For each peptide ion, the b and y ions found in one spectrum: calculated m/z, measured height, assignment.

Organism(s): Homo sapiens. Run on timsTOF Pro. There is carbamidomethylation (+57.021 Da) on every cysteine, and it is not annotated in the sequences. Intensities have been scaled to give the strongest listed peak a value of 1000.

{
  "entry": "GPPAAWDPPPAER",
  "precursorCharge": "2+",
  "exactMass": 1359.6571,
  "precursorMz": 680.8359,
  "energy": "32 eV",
  "peak_list": [[252.134,642,"b3"],[569.304,311,"y5"],[580.288,321,"b6"],[666.357,1000,"y6"],[695.315,396,"b7"],[781.384,425,"y7"],[967.463,651,"y8"],[1038.500,189,"y9"],[1186.553,189,"b12"],[1206.590,94,"y11"]]
}

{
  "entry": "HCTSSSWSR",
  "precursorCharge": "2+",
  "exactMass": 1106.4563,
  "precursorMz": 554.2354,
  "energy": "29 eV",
  "peak_list": [[298.097,239,"b2"],[448.230,277,"y3"],[622.294,372,"y5"],[709.326,383,"y6"],[810.374,1000,"y7"],[970.405,590,"y8"]]
}

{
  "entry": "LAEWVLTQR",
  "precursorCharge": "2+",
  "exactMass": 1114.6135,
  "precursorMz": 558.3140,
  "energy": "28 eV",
  "peak_list": [[303.178,398,"y2"],[314.171,650,"b3"],[404.225,1000,"y3"],[500.250,379,"b4"],[517.309,796,"y4"],[599.319,87,"b5"],[616.378,932,"y5"],[802.457,291,"y6"],[931.500,437,"y7"],[1002.537,97,"y8"]]
}

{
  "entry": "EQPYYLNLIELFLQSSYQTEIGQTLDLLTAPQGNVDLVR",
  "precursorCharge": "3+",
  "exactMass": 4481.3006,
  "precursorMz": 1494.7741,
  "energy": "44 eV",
  "peak_list": [[274.187,697,"y2"],[502.298,405,"y4"],[518.225,427,"b4"],[601.367,652,"y5"],[641.859,461,"y12 2+"],[772.431,281,"y7"],[794.372,112,"b6"],[955.521,641,"y18 2+"],[997.543,910,"y9"],[1021.499,292,"b8"],[1068.580,573,"y10"],[1076.584,618,"y20 2+"],[1127.108,719,"y21 2+"],[1134.583,449,"b9"],[1169.627,1000,"y11"],[1191.137,315,"y22 2+"],[1263.626,236,"b10"],[1272.669,315,"y23 2+"],[1282.711,112,"y12"],[1316.185,360,"y24 2+"],[1359.701,899,"y25 2+"],[1376.710,382,"b11"],[1395.795,382,"y13"],[1423.730,427,"y26 2+"],[1480.272,202,"y27 2+"],[1523.778,101,"b12"],[1553.806,506,"y28 2+"],[1610.348,236,"y29 2+"],[1636.862,337,"b13"],[1674.870,112,"y30 2+"]]
}

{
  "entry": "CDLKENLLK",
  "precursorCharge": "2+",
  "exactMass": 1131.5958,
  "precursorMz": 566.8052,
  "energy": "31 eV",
  "peak_list": [[260.197,660,"y2"],[276.065,787,"b2"],[389.149,1000,"b3"],[487.324,553,"y4"],[517.244,825,"b4"],[616.366,738,"y5"],[646.286,573,"b5"],[744.461,854,"y6"],[760.329,670,"b6"],[857.545,534,"y7"],[873.413,437,"b7"],[986.498,87,"b8"]]
}

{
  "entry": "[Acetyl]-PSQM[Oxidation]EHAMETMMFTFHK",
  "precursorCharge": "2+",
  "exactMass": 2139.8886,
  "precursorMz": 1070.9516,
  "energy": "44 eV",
  "peak_list": [[431.240,731,"y3"],[532.288,923,"y4"],[679.356,519,"y5"],[810.397,769,"y6"],[839.335,654,"b7"],[941.437,173,"y7"],[1042.485,385,"y8"],[1171.527,1000,"y9"],[1510.664,173,"y12"]]
}

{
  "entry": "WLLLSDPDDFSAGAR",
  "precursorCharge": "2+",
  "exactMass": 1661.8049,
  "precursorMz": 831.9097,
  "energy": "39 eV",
  "peak_list": [[300.171,661,"b2"],[413.255,365,"b3"],[461.247,313,"y5"],[526.339,244,"b4"],[608.315,696,"y6"],[613.371,409,"b5"],[723.342,78,"y7"],[728.398,183,"b6"],[825.451,165,"b7"],[838.369,322,"y8"],[935.422,1000,"y9"],[1050.449,391,"y10"],[1137.481,687,"y11"],[1250.565,278,"y12"],[1363.649,348,"y13"],[1476.733,513,"y14"]]
}

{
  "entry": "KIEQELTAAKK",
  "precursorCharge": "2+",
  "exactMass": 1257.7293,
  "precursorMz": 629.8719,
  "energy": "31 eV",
  "peak_list": [[888.515,635,"y8"],[913.499,571,"b8"],[984.536,143,"b9"],[1017.557,444,"y9"],[1112.631,810,"b10"],[1130.642,1000,"y10"]]
}